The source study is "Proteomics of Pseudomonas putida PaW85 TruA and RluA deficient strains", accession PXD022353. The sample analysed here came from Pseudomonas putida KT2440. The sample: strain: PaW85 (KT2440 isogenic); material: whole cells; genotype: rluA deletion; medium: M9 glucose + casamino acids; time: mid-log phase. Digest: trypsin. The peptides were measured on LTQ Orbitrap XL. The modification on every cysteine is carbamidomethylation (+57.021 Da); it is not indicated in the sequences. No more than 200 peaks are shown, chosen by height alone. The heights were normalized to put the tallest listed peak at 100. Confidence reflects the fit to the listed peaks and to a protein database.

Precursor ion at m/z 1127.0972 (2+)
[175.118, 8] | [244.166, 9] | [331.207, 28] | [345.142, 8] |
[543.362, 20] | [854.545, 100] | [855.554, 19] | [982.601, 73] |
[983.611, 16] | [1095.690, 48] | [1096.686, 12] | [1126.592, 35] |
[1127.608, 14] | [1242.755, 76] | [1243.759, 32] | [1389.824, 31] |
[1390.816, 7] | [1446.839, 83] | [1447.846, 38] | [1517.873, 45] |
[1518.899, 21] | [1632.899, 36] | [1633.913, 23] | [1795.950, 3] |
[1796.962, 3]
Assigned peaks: [(175.118, "y1"), (331.207, "y3"), (543.362, "y5"), (854.545, "y8"), (982.601, "y9"), (1095.690, "y10"), (1242.755, "y11"), (1389.824, "y12"), (1446.839, "y13"), (1517.873, "y14"), (1632.899, "y15"), (1795.950, "y16"), (244.166, "a3"), (855.554, "y8 iso1"), (983.611, "y9 iso1"), (1096.686, "y10 iso1"), (1243.759, "y11 iso1"), (1390.816, "y12 iso1"), (1447.846, "y13 iso1"), (1633.913, "y15 iso1"), (1796.962, "y16 iso1")]
Candidate: LTGADYDAGFFIQPTILVGVR [99%]
Modifications: none
Formula: C105H161N25O30
Calculated mass: 2252.1841 Da
Backbone bonds with an ion: 12 of 20
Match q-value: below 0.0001